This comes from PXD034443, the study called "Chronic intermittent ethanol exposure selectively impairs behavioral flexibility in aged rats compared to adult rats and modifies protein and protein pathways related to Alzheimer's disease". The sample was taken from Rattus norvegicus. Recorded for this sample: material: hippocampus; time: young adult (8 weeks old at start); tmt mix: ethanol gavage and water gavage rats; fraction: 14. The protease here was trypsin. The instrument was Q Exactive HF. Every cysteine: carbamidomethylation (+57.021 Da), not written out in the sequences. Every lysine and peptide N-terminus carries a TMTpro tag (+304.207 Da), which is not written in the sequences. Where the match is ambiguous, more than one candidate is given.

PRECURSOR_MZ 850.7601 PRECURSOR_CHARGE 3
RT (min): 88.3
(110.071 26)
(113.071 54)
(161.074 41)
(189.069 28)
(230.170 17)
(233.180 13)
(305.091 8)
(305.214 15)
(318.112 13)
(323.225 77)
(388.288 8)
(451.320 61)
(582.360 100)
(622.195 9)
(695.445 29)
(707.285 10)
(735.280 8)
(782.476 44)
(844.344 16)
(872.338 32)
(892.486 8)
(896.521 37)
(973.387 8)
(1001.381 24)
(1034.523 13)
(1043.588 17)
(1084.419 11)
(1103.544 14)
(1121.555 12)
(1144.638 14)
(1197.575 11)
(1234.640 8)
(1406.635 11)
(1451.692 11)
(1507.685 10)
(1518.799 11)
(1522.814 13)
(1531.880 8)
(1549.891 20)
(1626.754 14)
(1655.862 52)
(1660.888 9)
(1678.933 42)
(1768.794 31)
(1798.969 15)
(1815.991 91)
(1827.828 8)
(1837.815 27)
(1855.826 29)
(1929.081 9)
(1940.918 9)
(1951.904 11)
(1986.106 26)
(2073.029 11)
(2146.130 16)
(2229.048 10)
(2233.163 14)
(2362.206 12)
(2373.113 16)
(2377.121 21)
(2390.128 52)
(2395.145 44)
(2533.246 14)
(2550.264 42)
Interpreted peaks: Imm-H = 110.071, internal SCG = 305.091, cleaved tag = 305.214, y1 = 451.320, y2 = 582.360, y3 = 695.445, y4 = 782.476, y5 = 896.521, y6 = 1043.588, y7 = 1144.638, b10 = 1406.635, b11 = 1507.685, b13 = 1768.794, a14 = 1827.828, b14-H2O = 1837.815, b14 = 1855.826, p = 2550.264
Best candidate: GMESCGIHETTFNSIMK 90%
Calculated monoisotopic mass: 2549.2573 Da | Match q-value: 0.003 | Precursor neutral mass: 2549.258 Da | Cleavage: one end was not made by the enzyme